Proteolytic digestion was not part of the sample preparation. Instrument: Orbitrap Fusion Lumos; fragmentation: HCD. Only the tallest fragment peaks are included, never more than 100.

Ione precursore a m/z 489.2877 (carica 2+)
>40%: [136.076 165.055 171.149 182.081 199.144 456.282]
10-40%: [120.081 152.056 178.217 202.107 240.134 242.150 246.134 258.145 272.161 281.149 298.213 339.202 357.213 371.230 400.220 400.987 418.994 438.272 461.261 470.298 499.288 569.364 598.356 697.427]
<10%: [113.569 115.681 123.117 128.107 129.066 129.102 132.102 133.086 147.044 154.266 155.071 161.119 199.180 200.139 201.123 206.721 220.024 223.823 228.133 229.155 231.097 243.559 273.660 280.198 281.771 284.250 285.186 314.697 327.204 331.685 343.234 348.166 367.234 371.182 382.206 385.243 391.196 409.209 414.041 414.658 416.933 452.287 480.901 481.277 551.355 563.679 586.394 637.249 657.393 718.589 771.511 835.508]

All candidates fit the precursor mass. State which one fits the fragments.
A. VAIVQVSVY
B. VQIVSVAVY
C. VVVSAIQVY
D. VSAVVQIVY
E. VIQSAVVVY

Option C, VVVSAIQVY.

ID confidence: almost certain, 99%
Peaks accounted for: 182.081 (y1) | 281.149 (y2) | 409.209 (y3) | 199.144 (b2) | 298.213 (b3) | 385.243 (b4) | 456.282 (b5) | 569.364 (b6) | 697.427 (b7) | 391.196 (y3-H2O) | 367.234 (b4-H2O) | 438.272 (b5-H2O) | 551.355 (b6-H2O) | 171.149 (a2) | 200.139 (internal QV-CO) | 228.133 (internal QV) | 240.134 (internal VSA-H2O) | 242.150 (internal IQ) | 258.145 (internal VSA) | 272.161 (internal SAI) | 357.213 (internal VVSA) | 371.230 (internal VSAI) | 400.220 (internal SAIQ) | 136.076 (imm Y)